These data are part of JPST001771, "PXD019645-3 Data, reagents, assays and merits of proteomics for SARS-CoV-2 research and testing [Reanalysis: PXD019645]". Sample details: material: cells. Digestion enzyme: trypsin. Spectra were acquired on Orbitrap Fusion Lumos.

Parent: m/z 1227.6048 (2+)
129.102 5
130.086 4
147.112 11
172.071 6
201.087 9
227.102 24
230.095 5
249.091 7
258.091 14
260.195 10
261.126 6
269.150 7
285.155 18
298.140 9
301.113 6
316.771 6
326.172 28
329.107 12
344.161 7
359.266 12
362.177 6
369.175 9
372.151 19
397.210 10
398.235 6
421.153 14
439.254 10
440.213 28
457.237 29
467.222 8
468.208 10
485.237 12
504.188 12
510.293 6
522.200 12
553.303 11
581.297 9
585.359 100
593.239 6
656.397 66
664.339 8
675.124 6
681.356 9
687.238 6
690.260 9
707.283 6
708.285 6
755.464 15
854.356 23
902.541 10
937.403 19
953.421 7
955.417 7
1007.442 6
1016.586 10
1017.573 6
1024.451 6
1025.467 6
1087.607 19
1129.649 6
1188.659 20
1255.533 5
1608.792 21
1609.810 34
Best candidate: AENGLLM(ox)TPC(cam)YTANFVAPEVLK
Confidence: 98%
Mods: oxidation on M7 and carbamidomethylation on C10; Monoisotopic mass: 2453.1971 Da; Precursor mass error: -0.8 ppm
Fragment ions: 129.102 [y1-H2O] | 130.086 [y1-NH3] | 147.112 [y1] | 172.071 [int. NG] | 201.087 [b2] | 227.102 [int. PE] | 230.095 [int. PC(cam)-CO] | 249.091 [int. M(ox)T] | 258.091 [int. PC(cam)] | 260.195 [y2] | 261.126 [int. LM(ox)] | 285.155 [int. NGL] | 298.140 [int. APE] | 301.113 [int. ENG] | 326.172 [int. PEV] | 359.266 [y3] | 372.151 [b4] | 397.210 [int. VAPE] | 421.153 [int. PC(cam)Y] | 439.254 [int. PEVL] | 457.237 [a5] | 467.222 [b5-H2O] | 468.208 [b5-NH3] | 485.237 [b5] | 522.200 [int. TPC(cam)Y] | 581.297 [b6-NH3] | 585.359 [y5] | 593.239 [int. PC(cam)YTA] | 656.397 [y6] | 681.356 [b7-CH4SO] | 707.283 [int. PC(cam)YTAN] | 755.464 [y7] | 902.541 [y8] | 1016.586 [y9] | 1087.607 [y10] | 1188.659 [y11] | 1608.792 [y14]